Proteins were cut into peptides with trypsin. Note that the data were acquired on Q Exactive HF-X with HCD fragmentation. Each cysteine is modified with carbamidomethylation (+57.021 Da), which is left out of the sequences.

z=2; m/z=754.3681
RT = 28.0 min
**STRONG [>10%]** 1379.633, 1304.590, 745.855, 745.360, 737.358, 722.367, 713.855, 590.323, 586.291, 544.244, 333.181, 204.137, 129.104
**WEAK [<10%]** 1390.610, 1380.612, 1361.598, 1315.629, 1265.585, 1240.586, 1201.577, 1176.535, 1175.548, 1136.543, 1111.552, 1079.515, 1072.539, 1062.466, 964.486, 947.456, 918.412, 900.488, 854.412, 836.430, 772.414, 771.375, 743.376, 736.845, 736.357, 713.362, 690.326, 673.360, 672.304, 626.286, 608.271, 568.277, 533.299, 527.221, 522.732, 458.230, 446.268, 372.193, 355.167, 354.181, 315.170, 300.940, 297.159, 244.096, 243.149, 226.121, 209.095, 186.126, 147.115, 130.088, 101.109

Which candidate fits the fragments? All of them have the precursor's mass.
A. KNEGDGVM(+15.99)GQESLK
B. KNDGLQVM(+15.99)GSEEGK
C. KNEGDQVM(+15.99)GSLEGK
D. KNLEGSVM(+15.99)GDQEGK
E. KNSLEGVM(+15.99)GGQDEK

C, which is KNEGDQVM(+15.99)GSLEGK. How many b and y ions match? 10 for A, 9 for B, 22 for C, 9 for D and 5 for E.

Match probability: 99%
Assignments:
147.115: y1
204.137: y2
333.181: y3
446.268: y4
533.299: y5
590.323: y6
737.358: y7
836.430: y8
964.486: y9
1079.515: y10
1136.543: y11
1265.585: y12
1379.633: y13
690.326: y13++
243.149: b2
372.193: b3
544.244: b5
672.304: b6
771.375: b7
918.412: b8
1062.466: b10
1175.548: b11
1304.590: b12
129.104: y1-H2O
130.088: y1-NH3
186.126: y2-H2O
315.170: y3-H2O
673.360: y7-CH4SO
900.488: y9-CH4SO
947.456: y9-NH3
1072.539: y11-CH4SO
1315.629: y13-CH4SO
226.121: b2-NH3
354.181: b3-H2O
355.167: b3-NH3
527.221: b5-NH3
854.412: b8-CH4SO
522.732: b10-H2O++
1111.552: b11-CH4SO
101.109: a1
743.376: a7
722.367: prec-CH4SO++
745.360: prec-H2O++
745.855: prec-NH3++
244.096: int(NE)